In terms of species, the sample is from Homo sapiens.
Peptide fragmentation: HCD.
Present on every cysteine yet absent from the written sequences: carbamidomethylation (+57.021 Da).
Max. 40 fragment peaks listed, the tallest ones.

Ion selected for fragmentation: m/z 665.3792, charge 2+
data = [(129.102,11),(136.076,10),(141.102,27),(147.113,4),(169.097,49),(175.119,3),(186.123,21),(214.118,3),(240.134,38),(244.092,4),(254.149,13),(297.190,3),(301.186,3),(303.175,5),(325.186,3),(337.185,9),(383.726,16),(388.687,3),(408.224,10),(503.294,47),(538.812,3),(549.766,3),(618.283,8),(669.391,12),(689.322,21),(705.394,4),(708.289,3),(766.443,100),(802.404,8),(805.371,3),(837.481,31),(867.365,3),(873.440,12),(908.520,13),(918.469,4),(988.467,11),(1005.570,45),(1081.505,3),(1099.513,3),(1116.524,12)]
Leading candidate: GVPAPAAPPSALGPK
Reliability: 99%
Species: Homo sapiens
Order taken from the database: G1-P3, P9-L12, G13-P14
Assignments:
y8	766.443
internal PA	169.097
y11++	503.294
y11	1005.570
internal APA	240.134
y9	837.481
internal PA-CO	141.102
y8++	383.726
y10	908.520
b3	254.149
y7	669.391
a2	129.102
internal PAPAA	408.224
internal PAPA	337.185
y1	147.113
y3	301.186
b4	325.186
a4	297.190
y12++	538.812